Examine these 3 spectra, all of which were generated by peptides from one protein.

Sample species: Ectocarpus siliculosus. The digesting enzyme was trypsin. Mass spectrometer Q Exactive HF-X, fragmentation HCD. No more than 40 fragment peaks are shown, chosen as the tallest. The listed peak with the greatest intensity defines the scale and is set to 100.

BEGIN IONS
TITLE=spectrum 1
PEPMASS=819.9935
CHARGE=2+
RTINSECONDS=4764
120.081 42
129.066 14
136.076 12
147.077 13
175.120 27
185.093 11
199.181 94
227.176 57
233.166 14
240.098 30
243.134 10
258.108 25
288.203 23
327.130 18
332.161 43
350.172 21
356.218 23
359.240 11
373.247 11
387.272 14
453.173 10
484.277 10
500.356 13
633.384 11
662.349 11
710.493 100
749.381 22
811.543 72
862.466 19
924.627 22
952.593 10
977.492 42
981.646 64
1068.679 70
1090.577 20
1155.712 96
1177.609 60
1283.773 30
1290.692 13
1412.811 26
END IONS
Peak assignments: 175.120 is y1; 288.203 is y2; 387.272 is y3; 500.356 is y4; 710.493 is y6; 811.543 is y7; 924.627 is y8; 981.646 is y9; 1068.679 is y10; 1155.712 is y11; 1283.773 is y12; 1412.811 is y13; 227.176 is b2; 356.218 is b3; 484.277 is b4; 633.384 is y12-H2O(2+); 199.181 is a2; 240.098 is EQ-H2O internal; 243.134 is IE internal; 258.108 is EQ internal
Putative IDs:
1) LIEQSSGLTPILVIR	99%

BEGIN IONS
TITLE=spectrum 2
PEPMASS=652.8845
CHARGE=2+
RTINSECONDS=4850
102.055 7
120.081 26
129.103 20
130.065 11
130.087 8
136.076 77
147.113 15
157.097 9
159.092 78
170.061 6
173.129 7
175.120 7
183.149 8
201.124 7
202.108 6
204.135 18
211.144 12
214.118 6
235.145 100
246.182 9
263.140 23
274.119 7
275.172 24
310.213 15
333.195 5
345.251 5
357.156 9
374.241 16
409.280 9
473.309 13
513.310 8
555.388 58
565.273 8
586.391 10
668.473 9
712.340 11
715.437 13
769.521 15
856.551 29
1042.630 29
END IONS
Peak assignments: 147.113 is y1; 246.182 is y2; 345.251 is y3; 555.388 is y5; 668.473 is y6; 769.521 is y7; 856.551 is y8; 1042.630 is y9; 263.140 is b2; 129.103 is y1-H2O; 130.087 is y1-NH3; 513.310 is y9-NH3(2+); 235.145 is a2; 183.149 is IP-CO internal; 211.144 is IP internal; 274.119 is WS internal; 310.213 is PLV internal; 409.280 is PLVV internal; 136.076 is imm. Y; 159.092 is imm. W
Putative IDs:
1) YVWSTIPLVVK	99%

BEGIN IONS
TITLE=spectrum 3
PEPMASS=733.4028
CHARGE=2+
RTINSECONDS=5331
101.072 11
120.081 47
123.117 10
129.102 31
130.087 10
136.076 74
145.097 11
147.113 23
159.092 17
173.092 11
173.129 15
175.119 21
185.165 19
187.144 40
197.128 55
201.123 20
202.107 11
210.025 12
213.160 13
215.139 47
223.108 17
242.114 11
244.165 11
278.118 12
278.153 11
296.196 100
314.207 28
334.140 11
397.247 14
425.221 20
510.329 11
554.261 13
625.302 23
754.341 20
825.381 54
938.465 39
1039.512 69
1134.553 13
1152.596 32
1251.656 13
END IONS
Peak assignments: 147.113 is y1; 278.153 is y2; 425.221 is y3; 554.261 is y4; 625.302 is y5; 754.341 is y6; 825.381 is y7; 938.465 is y8; 1039.512 is y9; 1152.596 is y10; 1251.656 is y11; 215.139 is b2; 314.207 is b3; 129.102 is y1-H2O; 130.087 is y1-NH3; 197.128 is b2-H2O; 296.196 is b3-H2O; 510.329 is b5-H2O; 187.144 is a2; 173.129 is TV-CO internal; 185.165 is VL-CO internal; 201.123 is TV internal; 213.160 is VL internal; 120.081 is imm. F
Putative IDs:
1) LTVLTIAEAEFMK	99%

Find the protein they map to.
GDP-mannose 6-dehydrogenase (ALGD2, D7FM80).

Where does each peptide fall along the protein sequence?
YVWSTIPLVVK (84-94), LIEQSSGLTPILVIR (95-109), LTVLTIAEAEFMK (186-198).

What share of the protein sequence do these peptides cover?
A total of 39 of 315 residues (12%).